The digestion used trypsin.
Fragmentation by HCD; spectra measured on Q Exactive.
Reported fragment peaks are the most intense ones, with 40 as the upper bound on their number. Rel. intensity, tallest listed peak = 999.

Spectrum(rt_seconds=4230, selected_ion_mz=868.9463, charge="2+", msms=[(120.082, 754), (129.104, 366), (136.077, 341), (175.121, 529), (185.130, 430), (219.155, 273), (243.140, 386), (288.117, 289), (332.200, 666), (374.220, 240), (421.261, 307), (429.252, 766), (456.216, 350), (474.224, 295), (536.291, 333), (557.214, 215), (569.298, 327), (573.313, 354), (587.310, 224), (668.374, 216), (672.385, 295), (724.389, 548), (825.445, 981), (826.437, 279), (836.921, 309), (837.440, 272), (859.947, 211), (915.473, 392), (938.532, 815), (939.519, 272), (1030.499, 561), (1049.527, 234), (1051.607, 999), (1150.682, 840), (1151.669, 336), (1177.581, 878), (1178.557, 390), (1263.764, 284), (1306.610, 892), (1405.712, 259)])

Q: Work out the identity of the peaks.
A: 175.12: y1, 374.22: y4, 573.31: y6, 672.39: y7, 915.47: y9, 1030.50: y10, 1177.58: y11, 1306.61: y12, 185.13: b2, 332.20: b3, 859.95: precursor-H2O++, 120.08: imm(F)

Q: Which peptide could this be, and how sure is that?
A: IAFVEFDNEVQAGAAR
Confidence: confident
Competing matches: n/a

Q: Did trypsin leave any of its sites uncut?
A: Missed cleavages: none.